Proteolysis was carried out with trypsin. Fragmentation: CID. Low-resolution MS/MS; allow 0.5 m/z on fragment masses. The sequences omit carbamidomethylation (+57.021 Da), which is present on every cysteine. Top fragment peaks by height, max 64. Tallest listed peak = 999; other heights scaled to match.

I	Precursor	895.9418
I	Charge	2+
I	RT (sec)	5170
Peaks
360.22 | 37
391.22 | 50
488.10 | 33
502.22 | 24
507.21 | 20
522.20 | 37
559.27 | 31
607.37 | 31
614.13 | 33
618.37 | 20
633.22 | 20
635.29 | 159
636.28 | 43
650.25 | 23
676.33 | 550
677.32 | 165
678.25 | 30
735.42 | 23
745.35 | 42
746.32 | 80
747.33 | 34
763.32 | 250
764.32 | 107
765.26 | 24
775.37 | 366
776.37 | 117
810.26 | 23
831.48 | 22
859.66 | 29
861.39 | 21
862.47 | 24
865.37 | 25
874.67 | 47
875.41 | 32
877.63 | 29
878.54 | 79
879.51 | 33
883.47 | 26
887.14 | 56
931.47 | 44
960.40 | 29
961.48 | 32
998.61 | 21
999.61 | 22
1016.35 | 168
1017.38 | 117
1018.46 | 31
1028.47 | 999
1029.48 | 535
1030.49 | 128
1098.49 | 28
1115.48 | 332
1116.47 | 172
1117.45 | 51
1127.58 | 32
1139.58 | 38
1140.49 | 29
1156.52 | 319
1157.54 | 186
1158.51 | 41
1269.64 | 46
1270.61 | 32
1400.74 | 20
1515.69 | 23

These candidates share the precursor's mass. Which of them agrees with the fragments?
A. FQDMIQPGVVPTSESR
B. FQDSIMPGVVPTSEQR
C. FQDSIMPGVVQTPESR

The answer is A. b and y ions matched to peaks: 15 for A, 3 for B and 4 for C.

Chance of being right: 0.99
Matched peaks: y6 at 676.33, y7 at 775.37, y9 at 931.47, y10 at 1028.47, y11 at 1156.52, y12 at 1269.64, y14 at 1515.69, b4 at 522.20, b5 at 635.29, b6 at 763.32, b9 at 1016.35, b10 at 1115.48, y11-NH3 at 1139.58, b5-NH3 at 618.37, b6-H2O at 745.35, b6-NH3 at 746.32, b10-NH3 at 1098.49, a6 at 735.42, b5 M+1 at 636.28, y6 M+1 at 677.32, b6-NH3 M+1 at 747.33, b6 M+1 at 764.32, y7 M+1 at 776.37, b9 M+1 at 1017.38, y10 M+1 at 1029.48, b10 M+1 at 1116.47, y11-NH3 M+1 at 1140.49, y11 M+1 at 1157.54, y12 M+1 at 1270.61